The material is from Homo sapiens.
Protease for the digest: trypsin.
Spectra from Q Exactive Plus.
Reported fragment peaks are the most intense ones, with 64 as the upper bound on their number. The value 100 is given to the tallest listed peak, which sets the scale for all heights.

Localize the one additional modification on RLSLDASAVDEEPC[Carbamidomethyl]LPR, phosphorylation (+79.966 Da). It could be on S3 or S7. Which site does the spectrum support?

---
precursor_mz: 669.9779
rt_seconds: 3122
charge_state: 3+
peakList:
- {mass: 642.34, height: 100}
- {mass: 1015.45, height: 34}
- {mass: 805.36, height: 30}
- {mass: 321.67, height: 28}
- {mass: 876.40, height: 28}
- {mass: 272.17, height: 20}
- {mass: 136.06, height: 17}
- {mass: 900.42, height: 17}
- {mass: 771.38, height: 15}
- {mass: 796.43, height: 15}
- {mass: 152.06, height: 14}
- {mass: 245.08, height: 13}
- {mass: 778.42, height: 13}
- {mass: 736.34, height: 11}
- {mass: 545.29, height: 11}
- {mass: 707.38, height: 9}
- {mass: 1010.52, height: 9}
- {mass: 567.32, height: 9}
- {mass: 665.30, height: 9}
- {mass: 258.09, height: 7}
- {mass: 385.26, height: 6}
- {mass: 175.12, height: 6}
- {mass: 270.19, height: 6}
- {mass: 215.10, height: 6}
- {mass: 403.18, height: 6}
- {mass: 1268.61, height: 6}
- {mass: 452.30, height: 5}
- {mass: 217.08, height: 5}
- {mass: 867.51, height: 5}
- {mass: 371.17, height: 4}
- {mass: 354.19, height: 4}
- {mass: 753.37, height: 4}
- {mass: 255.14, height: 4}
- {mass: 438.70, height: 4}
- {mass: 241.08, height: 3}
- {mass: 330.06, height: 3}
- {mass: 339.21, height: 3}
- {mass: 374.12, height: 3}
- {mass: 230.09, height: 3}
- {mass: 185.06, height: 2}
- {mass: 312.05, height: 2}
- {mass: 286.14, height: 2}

For b5 at 665.30 and b6 at 736.34, S3 gives a match and placement on S7 gives none. The site is S3, and the peptide is written RLS[Phospho]LDASAVDEEPC[Carbamidomethyl]LPR.

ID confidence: almost certain
Ion assignments: y1 at 175.12, internal VD at 215.10, internal DE-CO at 217.08, internal PC[Carbamidomethyl]-CO at 230.09, internal DE at 245.08, y2-NH3 at 255.14, internal PC[Carbamidomethyl] at 258.09, b2 at 270.19, y2 at 272.17, internal AVD at 286.14, y5^2 at 321.67, b3-H3PO4 at 339.21, internal PC[Carbamidomethyl]L at 371.17, internal DEE at 374.12, y3 at 385.26, b7-H2O^2 at 403.18, b8-H2O^2 at 438.70, b4-H3PO4 at 452.30, y4 at 545.29, b5-H3PO4 at 567.32, y5 at 642.34, b5 at 665.30, b6 at 736.34, y6-H2O at 753.37, y6 at 771.38, b8-H3PO4 at 796.43, b7-H2O at 805.36, b8-H2O at 876.40, y7 at 900.42, b10-H3PO4 at 1010.52, y8 at 1015.45, b12-H3PO4 at 1268.61